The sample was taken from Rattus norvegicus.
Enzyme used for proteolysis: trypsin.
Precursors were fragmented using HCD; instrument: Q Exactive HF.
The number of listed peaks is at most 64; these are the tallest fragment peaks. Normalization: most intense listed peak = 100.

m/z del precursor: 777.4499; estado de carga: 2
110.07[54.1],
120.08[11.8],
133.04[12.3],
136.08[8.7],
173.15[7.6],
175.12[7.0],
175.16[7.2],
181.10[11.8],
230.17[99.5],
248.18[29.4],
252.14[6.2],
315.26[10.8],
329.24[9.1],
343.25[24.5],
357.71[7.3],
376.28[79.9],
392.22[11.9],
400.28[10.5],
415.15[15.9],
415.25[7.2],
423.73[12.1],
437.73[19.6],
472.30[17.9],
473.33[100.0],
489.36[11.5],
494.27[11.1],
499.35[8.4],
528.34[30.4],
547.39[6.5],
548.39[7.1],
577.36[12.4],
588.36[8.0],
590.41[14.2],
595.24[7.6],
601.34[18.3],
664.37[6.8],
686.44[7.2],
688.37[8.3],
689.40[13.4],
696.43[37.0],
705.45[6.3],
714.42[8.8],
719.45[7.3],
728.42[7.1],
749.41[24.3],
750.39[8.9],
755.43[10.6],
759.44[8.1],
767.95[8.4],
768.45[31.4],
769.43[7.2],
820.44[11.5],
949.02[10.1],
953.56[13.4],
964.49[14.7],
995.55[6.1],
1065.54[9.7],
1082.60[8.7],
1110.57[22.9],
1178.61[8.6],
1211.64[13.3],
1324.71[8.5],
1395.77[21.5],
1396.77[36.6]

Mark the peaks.
376.28 [y1] | 489.36 [y2] | 590.41 [y3] | 719.45 [y4] | 953.56 [y6] | 1082.60 [y7] | 1211.64 [y8] | 343.25 [b1] | 472.30 [b2] | 601.34 [b3] | 688.37 [b4] | 964.49 [b6] | 1065.54 [b7] | 1178.61 [b8] | 315.26 [a1] | 768.45 [precursor-H2O^2+] | 120.08 [imm F] | 230.17 [intact tag]

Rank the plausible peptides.
(tmt)-LEESFETLK(tmt)
Match probability: 99%
Other possibilities: nothing close

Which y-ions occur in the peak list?
y1, y2, y3, y4, y6, y7 and y8.

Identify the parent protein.
Transmembrane and coiled-coil domain family 1 (Tmcc1, D3ZH14), residues 516 to 524.